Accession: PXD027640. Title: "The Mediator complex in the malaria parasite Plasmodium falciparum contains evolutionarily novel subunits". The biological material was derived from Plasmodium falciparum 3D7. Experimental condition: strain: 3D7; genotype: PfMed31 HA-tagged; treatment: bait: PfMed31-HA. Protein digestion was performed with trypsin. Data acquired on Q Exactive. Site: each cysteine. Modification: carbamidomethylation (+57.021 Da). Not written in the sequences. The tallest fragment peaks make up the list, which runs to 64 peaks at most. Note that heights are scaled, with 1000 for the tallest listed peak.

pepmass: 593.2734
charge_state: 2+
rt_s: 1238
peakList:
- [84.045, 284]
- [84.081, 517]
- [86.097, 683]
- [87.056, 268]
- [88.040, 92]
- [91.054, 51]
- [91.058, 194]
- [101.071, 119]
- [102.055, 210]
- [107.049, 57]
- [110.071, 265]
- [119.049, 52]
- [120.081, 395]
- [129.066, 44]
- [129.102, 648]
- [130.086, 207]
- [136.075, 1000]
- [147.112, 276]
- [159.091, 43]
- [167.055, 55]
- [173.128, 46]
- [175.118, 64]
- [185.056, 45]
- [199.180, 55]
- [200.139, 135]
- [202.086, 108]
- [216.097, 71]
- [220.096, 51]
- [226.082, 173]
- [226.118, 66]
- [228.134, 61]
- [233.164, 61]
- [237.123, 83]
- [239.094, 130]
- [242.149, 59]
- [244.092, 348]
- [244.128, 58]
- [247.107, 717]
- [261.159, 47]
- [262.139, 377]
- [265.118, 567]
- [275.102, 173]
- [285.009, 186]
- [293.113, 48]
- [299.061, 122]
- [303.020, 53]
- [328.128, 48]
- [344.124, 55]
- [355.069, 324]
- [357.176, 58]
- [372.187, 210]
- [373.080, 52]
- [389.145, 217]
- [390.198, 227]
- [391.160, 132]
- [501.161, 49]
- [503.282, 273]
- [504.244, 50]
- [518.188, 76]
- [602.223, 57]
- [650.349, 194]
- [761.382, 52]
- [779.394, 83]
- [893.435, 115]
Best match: EYNEFLQDK
Chance of being right: 0.99
PTMs: none | Monoisotopic mass: 1184.5350 Da | Matched intensity: 72% | Protein match: High molecular weight rhoptry protein 2 (RhopH2, C0H571) | Position in protein: 995-1003 | Order not fixed by the main ion series: E1-Y2
Interpreted peaks: y(1) 147.112, y(2) 262.139, y(3) 390.198, y(4) 503.282, y(5) 650.349, y(6) 779.394, y(7) 893.435, b(2) 293.113, y(1)-H2O 129.102, y(1)-NH3 130.086, y(2)-H2O 244.128, y(3)-H2O 372.187, y(6)-H2O 761.382, b(2)-H2O 275.102, b(3)-H2O 389.145, b(4)-H2O 518.188, a(1) 102.055, a(2) 265.118, int(NE-CO) 216.097, int(NE-H2O) 226.082, int(FL-CO) 233.164, int(LQ) 242.149, int(NE) 244.092, int(FL) 261.159, int(LQD) 357.176, int(NEF) 391.160, int(NEFL) 504.244, imm E-H2O 84.045, imm K-NH3 84.081, imm L/I 86.097, imm N 87.056, imm D 88.040, imm Q 101.071, imm F 120.081, imm Y 136.075